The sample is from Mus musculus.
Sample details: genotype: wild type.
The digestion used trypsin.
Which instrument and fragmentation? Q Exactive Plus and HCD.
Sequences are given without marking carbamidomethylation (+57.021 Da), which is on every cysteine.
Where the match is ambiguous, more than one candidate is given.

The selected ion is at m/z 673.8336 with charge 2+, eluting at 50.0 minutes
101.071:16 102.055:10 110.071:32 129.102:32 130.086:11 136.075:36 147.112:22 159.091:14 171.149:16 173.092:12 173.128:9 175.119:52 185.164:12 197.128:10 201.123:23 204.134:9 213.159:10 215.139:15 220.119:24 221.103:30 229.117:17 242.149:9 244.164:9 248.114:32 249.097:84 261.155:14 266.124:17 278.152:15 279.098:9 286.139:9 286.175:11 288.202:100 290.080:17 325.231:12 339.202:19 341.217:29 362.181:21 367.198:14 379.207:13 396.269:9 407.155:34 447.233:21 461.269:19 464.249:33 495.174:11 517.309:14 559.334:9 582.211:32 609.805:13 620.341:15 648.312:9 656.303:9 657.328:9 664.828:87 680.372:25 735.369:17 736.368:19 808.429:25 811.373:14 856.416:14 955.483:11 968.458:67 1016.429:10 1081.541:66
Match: QHLCQYTQLR 0.99
Modified residues: only the fixed ones
Intensity explained: 49%
Backbone bonds with an ion: 8 of 9
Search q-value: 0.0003
Protein: Growth arrest-specific protein 7 (Gas7, Q60780)
Protein positions: 366-375
Organism: Mus musculus
Observed mass: 1345.653 Da
What each peak is: y1 +R = 175.119 | y2 +L = 288.202 | y4 +TQ = 517.309 | y5 +Y = 680.372 | y6 +Q = 808.429 | y7 +C = 968.458 | y8 +L = 1081.541 | y9++ +H = 609.805 | b2 +QH = 266.124 | b3 +L = 379.207 | b2-H2O = 248.114 | b2-NH3 = 249.097 | b3-NH3 = 362.181 | a1 = 101.071 | precursor-H2O++ = 664.828 | internal QL = 242.149 | Imm-H = 110.071 | Imm-Y = 136.075